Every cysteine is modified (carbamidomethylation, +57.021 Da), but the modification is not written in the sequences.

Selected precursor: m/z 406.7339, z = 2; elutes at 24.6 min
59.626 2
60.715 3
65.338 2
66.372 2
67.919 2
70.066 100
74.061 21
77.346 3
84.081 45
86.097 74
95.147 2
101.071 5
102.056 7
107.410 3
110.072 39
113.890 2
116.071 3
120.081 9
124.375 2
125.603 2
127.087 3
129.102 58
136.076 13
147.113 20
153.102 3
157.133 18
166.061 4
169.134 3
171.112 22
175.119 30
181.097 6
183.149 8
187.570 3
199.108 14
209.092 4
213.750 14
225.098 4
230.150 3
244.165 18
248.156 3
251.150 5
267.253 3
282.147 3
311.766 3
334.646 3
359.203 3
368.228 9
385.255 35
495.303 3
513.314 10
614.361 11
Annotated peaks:
70.066 → P immonium
74.061 → a1
86.097 → L/I immonium
101.071 → Q immonium
171.112 → a2
175.119 → y1
181.097 → b2-H2O
199.108 → b2
282.147 → b3-H2O
368.228 → y3-NH3
385.255 → y3
495.303 → y4-H2O
513.314 → y4
614.361 → y5
Call: TPTQPIR
P(correct): 0.95
Calculated monoisotopic mass: 811.4552 Da; Matched intensity: 51%; Cleavages seen: 4 of 6; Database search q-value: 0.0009; Species: Saccharomyces cerevisiae

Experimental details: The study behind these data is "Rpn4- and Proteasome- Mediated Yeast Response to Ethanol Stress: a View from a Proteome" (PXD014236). Source organism: Saccharomyces cerevisiae. Experimental condition: medium: YPD. The protease used was trypsin. MS instrument: Q Exactive HF.